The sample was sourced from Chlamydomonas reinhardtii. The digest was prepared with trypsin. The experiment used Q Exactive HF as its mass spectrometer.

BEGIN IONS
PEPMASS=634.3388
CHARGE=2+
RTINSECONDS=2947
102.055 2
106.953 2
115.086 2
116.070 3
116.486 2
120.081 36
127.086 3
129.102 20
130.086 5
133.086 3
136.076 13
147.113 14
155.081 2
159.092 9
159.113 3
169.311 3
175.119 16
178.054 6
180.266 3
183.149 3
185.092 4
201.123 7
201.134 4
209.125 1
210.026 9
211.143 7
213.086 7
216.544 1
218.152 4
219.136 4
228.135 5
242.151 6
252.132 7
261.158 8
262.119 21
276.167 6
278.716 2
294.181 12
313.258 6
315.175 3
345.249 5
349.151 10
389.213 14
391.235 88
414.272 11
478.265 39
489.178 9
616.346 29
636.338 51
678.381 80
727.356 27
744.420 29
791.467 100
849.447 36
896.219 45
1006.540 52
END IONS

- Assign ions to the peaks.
  y1 (147.113); y2 (294.181); y3 (391.235); y4 (478.265); y6 (678.381); y7 (791.467); b2 (262.119); b3 (349.151); y1-H2O (129.102); y1-NH3 (130.086); internal SP (185.092); internal IS (201.123); internal QI (242.151); Imm-F (120.081)

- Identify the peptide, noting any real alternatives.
  FNSQISLSPFK
Reliability: secure, 99%